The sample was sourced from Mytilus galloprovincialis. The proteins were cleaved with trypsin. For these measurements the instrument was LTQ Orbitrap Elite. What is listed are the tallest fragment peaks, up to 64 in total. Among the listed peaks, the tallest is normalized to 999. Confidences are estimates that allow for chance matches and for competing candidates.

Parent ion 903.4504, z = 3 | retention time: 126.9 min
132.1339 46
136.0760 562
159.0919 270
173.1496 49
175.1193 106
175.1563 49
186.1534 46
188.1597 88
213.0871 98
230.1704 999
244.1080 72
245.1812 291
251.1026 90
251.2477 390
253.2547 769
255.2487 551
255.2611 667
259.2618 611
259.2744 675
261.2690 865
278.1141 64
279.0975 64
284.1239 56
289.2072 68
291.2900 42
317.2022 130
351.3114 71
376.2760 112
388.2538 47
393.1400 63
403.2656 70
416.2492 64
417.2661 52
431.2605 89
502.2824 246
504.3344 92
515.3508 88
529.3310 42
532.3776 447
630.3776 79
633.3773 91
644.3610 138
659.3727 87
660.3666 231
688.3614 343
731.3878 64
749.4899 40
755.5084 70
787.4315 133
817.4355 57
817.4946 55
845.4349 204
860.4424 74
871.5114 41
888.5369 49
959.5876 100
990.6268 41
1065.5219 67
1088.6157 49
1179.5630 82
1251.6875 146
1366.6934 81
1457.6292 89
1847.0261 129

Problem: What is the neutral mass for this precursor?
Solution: Applying (m/z − 1.00728) × 3 yields 2707.329 Da.

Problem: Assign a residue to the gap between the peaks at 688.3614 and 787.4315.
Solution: A gap of 99.0701 fits valine (V), residue mass 99.0684.

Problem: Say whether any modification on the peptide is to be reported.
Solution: Yes. Modification(s): a TMT 6/10/11-plex tag on the N-terminus and a TMT 6/10/11-plex tag on K18.

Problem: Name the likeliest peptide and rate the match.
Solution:
1) [+229.1629]-SQGWVDYNYDYEAAGLDK[+229.1629]R - 0.99

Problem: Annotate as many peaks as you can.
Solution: imm. Y 136.0760, imm. W 159.0919, y1 175.1193, tag ion 230.1704, a1 289.2072, b1 317.2022, int(DYN) 393.1400, a2 417.2661, b3 502.2824, y2-17 515.3508, y2 532.3776, y3-17 630.3776, a4 660.3666, b4 688.3614, b5 787.4315, y6-17 871.5114, y6 888.5369, y7 959.5876, b7 1065.5219, y8 1088.6157, b8 1179.5630, y9 1251.6875

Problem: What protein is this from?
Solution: Splicing factor, arginine/serine-rich 16 (MGAL_10B052286, A0A8B6CMJ9), residues 324 to 342.